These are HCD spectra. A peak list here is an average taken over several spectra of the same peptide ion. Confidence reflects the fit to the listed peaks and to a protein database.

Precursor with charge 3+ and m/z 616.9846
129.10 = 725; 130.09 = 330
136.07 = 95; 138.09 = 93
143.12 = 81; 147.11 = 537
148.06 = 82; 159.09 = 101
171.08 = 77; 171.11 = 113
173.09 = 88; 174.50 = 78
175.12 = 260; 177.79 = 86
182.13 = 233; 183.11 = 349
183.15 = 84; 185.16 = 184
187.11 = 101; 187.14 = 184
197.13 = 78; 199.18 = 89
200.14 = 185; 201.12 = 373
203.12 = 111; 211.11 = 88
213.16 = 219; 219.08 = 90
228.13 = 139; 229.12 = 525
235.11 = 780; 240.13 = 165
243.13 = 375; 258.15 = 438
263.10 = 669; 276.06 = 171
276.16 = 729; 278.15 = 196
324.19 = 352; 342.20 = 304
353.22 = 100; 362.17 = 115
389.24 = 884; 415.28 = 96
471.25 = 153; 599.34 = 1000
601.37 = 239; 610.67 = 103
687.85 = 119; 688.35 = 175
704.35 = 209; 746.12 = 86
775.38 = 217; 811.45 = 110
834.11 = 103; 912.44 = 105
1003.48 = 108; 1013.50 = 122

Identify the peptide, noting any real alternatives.
DFVITLFTHAHTSGFR [0.99]

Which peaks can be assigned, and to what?
235.11 (a2), 263.10 (b2), 175.12 (y1), 775.38 (y7), 704.35 (y6), 688.35 (y12(2+) iso1), 1013.50 (y9), 687.85 (y12(2+)), 362.17 (b3), 912.44 (y8)

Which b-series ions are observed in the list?
b2 and b3.

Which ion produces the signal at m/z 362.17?
m/z 362.17 represents b3, namely the first 3 residues (DFV), charge 1+.

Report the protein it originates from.
Ribonucleoside-diphosphate reductase 2 subunit alpha (nrdE, P39452), residues 83 to 98.

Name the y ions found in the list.
y1, y6, y7, y8, y9 and y12.